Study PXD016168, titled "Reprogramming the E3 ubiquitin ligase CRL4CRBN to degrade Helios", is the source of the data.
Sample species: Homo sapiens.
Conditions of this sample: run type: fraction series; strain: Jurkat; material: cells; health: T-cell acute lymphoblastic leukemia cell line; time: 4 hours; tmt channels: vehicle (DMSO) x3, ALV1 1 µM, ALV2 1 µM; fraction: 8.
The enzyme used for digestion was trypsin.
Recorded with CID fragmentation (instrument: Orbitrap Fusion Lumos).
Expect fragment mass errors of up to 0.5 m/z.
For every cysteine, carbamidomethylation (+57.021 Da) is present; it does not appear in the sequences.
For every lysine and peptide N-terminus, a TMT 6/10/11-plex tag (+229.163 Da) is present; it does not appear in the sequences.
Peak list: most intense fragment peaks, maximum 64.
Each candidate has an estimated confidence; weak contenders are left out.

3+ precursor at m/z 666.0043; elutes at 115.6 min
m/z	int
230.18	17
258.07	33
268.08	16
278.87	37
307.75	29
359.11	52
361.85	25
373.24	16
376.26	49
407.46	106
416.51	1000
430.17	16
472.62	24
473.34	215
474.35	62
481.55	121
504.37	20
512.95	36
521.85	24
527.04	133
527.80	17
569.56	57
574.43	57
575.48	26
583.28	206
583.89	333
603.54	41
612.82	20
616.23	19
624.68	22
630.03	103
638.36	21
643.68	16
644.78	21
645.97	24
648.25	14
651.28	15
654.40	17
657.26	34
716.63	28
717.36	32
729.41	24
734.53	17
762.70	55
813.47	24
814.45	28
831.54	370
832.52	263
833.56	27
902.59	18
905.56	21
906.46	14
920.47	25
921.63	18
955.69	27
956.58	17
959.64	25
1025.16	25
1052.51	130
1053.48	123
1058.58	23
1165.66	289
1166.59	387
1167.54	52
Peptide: GDLN[Deamidated]DCFIPCTPK (95%)
Intensity explained: 53%
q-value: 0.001
From protein: C-1-tetrahydrofolate synthase, cytoplasmic (MTHFD1, P11586)
Position in protein: 138-150
Taxon: Homo sapiens
Precursor neutral mass: 1994.991 Da
Order not shown by the fragments: G1-C6, P9-C10
Fragment assignments:
y1: 376.26
y5-H2O²⁺: 407.46
y5²⁺: 416.51
y2: 473.34
y2 iso1: 474.35
b7²⁺: 527.04
y3: 574.43
y3 iso1: 575.48
b8²⁺: 583.28
y5-H2O: 813.47
y5-NH3: 814.45
y5: 831.54
b6: 905.56
b6 iso1: 906.46
b7: 1052.51
b8: 1165.66